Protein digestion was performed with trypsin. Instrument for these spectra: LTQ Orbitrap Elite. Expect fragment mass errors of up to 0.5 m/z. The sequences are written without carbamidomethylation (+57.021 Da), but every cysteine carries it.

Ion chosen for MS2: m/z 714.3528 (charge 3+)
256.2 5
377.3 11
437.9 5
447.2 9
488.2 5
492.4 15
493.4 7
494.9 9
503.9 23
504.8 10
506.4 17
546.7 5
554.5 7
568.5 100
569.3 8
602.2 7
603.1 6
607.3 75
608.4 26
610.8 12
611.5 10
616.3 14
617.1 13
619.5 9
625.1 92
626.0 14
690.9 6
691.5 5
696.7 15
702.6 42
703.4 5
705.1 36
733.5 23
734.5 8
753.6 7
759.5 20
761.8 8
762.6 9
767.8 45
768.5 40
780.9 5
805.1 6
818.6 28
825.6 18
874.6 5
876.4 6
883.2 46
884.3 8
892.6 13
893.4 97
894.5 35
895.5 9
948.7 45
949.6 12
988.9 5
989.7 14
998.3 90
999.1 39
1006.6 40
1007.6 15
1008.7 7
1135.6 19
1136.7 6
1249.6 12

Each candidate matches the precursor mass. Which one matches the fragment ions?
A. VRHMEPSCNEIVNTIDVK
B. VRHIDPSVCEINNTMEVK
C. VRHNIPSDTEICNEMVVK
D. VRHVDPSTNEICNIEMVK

D fits best.

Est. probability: 99%
Peak labels:
mz,ion
256.2,b2
377.3,y3
447.2,y7(2+) or b8(2+)
488.2,y4-18
492.4,b4
493.4,b4+i
503.9,b9(2+) or y8(2+)
506.4,y4
568.5,y9(2+) or b10(2+)
607.3,b5
608.4,b5+i
619.5,y5
625.1,b11(2+)
705.1,b12(2+)
733.5,y6
734.5,y6+i
761.8,b13(2+)
767.8,y13(2+)
818.6,b14(2+)
825.6,y14(2+)
876.4,y7-17
883.2,b15(2+)
892.6,b8
893.4,y7
894.5,y7+i
948.7,b16(2+)
988.9,b17-18(2+)
998.3,b17(2+)
1006.6,y8 or b9
1135.6,y9 or b10
1249.6,y10